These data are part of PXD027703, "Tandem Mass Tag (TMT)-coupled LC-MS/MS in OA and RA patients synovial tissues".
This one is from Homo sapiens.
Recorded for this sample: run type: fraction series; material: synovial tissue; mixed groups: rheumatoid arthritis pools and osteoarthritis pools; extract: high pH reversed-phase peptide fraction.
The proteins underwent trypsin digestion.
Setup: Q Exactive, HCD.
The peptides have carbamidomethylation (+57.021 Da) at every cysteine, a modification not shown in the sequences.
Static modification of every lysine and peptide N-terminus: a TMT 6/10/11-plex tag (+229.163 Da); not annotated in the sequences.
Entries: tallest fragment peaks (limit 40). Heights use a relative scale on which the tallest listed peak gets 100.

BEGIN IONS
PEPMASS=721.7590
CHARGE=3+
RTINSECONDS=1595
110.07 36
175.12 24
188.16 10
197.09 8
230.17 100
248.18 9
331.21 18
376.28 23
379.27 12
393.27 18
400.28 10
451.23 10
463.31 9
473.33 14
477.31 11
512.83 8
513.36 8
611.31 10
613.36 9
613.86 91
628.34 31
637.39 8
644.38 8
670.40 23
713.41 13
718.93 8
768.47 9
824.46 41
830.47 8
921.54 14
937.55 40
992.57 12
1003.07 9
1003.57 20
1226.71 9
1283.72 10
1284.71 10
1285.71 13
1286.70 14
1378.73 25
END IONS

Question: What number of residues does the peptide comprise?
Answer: Its length is 17 residues.

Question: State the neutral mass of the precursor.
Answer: Using (m/z − 1.00728) × 3, the mass is 2162.255 Da.

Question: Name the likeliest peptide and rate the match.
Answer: PTKPAASDLPVPAEGVR (prob. 99%)

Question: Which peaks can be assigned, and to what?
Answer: 175.12 -> y1; 230.17 -> cleaved tag; 331.21 -> y3; 393.27 -> b3++; 400.28 -> a2; 477.31 -> b5++; 512.83 -> b6++; 611.31 -> y6-NH3; 613.86 -> b8++; 628.34 -> y6; 670.40 -> b9++; 718.93 -> b10++; 768.47 -> b11++; 824.46 -> y8; 937.55 -> y9; 1226.71 -> b8; 1378.73 -> y14